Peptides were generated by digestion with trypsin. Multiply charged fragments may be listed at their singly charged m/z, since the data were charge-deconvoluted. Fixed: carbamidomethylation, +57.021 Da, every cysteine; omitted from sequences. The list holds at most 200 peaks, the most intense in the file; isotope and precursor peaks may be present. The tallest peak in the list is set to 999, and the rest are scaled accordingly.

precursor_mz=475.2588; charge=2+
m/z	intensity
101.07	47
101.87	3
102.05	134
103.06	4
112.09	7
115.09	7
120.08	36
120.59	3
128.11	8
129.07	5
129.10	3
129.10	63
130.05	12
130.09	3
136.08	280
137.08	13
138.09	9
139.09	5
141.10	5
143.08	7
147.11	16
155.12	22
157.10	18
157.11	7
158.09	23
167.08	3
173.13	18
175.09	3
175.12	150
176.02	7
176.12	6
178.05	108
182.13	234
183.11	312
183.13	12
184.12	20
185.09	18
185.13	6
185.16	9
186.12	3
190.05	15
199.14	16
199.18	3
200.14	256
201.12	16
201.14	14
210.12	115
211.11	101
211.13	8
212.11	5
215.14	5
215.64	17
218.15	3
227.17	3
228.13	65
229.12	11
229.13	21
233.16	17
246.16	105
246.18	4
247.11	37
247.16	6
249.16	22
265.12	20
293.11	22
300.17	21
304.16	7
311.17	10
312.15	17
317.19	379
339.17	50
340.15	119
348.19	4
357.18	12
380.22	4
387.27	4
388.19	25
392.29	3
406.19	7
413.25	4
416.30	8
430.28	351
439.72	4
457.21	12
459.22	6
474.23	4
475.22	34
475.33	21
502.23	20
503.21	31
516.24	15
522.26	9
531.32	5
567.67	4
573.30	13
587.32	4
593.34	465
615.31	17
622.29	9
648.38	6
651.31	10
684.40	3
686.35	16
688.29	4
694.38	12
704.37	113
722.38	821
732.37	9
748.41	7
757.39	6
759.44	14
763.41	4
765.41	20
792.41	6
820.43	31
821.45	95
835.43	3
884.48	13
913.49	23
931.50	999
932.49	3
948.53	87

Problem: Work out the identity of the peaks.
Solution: 175.12 y(1) +R, 246.16 y(2) +A, 317.19 y(3) +A, 430.28 y(4) +L, 215.64 y(4) 2+, 593.34 y(5) +Y, 722.38 y(6) +E, 821.45 y(7) +V, 228.13 b(2) +QV, 357.18 b(3) +E, 157.11 y(1)-H2O, 158.09 y(1)-NH3, 229.13 y(2)-NH3, 300.17 y(3)-NH3, 413.25 y(4)-NH3, 210.12 b(2)-H2O, 211.11 b(2)-NH3, 339.17 b(3)-H2O, 340.15 b(3)-NH3, 502.23 b(4)-H2O, 503.21 b(4)-NH3, 615.31 b(5)-H2O, 686.35 b(6)-H2O, 757.39 b(7)-H2O, 101.07 a(1), 200.14 a(2), 115.09 internal-AA-CO, 143.08 internal-AA, 185.13 internal-LA, 201.12 internal-VE-CO, 229.12 internal-VE, 265.12 internal-EY-CO, 293.11 internal-EY, 348.19 internal-YLA, 388.19 internal-EYL-H2O, 406.19 internal-EYL, 102.05 immonium E, 112.09 immonium R-NH3, 136.08 immonium Y, 103.06 immonium E iso1, 137.08 immonium Y iso1, 176.12 y(1) iso1, 201.14 a(2) iso1, 211.13 b(2)-H2O iso1, 212.11 b(2)-NH3 iso1, 247.16 y(2) iso1

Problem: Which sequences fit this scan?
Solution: QVEYLAAR
Confidence: confident, 99%

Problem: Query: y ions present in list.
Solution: y1, y2, y3, y4, y5, y6 and y7.